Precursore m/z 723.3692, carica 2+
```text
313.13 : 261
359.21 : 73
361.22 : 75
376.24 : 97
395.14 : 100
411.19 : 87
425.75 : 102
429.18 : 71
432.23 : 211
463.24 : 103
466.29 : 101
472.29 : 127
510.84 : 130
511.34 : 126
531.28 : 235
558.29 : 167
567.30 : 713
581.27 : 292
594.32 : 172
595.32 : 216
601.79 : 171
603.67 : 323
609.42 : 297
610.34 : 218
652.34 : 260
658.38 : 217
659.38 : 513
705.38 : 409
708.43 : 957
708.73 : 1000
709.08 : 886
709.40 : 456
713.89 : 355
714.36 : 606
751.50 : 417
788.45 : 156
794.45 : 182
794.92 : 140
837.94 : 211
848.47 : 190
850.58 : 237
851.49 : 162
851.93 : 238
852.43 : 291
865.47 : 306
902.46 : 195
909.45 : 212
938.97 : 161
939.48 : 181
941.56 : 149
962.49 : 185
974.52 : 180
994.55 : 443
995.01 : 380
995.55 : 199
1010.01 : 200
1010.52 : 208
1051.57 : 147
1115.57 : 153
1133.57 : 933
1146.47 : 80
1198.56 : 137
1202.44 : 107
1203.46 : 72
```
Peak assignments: {"y3": 395.14, "y4": 466.29, "y5": 581.27, "y6": 652.34, "y8": 852.43, "y11": 1133.57, "y11(2+)": 567.30, "b3": 313.13, "b6": 594.32, "b8": 794.45, "b9": 865.47, "b11": 1051.57, "b12": 1198.56, "y11-H2O": 1115.57, "b5-H2O": 463.24, "b7-H2O": 705.38, "b10-H2O": 962.49, "precursor-H2O(2+)": 714.36}
Sequence: (carb)-GLVPAIEAADAM(ox)TK (prob. 0.90)
Modified residues: carbamylation on the N-terminus and oxidation on M12 | Molecular formula: C61H104N16O22S | Precursor error: +0.5 ppm | Share of listed intensity explained: 32% | Bond coverage: 7 of 13 | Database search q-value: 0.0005 | Observed mass: 1444.724 Da

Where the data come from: The sample was digested using trypsin. Run on LTQ Orbitrap Elite. Fragment m/z values are accurate only to about 0.5.